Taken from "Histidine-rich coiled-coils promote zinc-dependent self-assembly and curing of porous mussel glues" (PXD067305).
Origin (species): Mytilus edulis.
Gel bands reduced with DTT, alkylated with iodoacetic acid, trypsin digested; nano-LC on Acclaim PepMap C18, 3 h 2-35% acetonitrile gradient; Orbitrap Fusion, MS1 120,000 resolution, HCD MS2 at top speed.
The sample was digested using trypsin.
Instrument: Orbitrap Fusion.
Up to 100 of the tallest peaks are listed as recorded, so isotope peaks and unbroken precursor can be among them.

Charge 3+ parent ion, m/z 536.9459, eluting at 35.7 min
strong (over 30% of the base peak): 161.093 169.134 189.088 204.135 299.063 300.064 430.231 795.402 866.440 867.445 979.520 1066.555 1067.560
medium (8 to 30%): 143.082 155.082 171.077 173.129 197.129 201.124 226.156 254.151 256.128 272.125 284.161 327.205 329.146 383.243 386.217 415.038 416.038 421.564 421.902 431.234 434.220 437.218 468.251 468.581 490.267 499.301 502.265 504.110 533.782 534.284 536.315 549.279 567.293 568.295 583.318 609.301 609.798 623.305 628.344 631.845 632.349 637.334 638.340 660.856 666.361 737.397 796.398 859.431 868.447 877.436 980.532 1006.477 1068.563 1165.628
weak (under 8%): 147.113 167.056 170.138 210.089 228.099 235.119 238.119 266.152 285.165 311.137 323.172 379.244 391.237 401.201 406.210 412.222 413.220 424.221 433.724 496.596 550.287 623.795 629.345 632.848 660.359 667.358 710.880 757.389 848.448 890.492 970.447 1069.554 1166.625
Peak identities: 147.113 = y(1)+; 155.082 = internal GP; 161.093 = a(2)+; 169.134 = internal PV-CO; 170.138 = internal PV-CO isotope; 171.077 = b(2)-H2O+; 173.129 = internal SI-CO; 189.088 = b(2)+; 197.129 = internal PV; 201.124 = internal SI; 204.135 = y(2)+; 235.119 = internal HP; 238.119 = internal TGP-H2O; 254.151 = internal GPV; 256.128 = internal TGP; 266.152 = internal PVS-H2O; 272.125 = b(3)-H2O+; 284.161 = internal PVS; 329.146 = b(4)-H2O+; 412.222 = y(4)-H2O+; 430.231 = y(4)+; 431.234 = y(4)+ isotope; 433.724 = y(8)++; 437.218 = internal AEVH; 490.267 = y(9)++; 533.782 = y(10)++; 534.284 = y(10)++ isotope; 549.279 = y(5)-H2O+; 550.287 = y(5)-H2O+ isotope; 567.293 = y(5)+; 568.295 = y(5)+ isotope; 583.318 = y(11)++; 631.845 = y(12)++; 632.349 = y(12)++ isotope; 632.848 = y(12)++ 2nd isotope; 660.359 = y(13)++; 666.361 = y(6)+; 667.358 = y(6)+ isotope; 710.880 = y(14)++; 795.402 = y(7)+; 796.398 = y(7)+ isotope; 866.440 = y(8)+; 867.445 = y(8)+ isotope; 868.447 = y(8)+ 2nd isotope; 979.520 = y(9)+; 980.532 = y(9)+ isotope; 1066.555 = y(10)+; 1067.560 = y(10)+ isotope; 1068.563 = y(10)+ 2nd isotope; 1165.628 = y(11)+; 1166.625 = y(11)+ isotope
Top candidate: TSTGPVSIAEVHPEGK - 99%
Mods: none
Chemical formula: C69H113N19O25
Theoretical neutral mass: 1607.8155 Da
Explained intensity: 65%
Bond coverage: 13 of 15
Source protein: Uncharacterized protein (MEDL_48358, A0A8S3TQ41)
Taxon: Mytilus edulis
Precursor neutral mass: 1607.816 Da
Order not fixed by the main ion series: T1-S2, P13-E14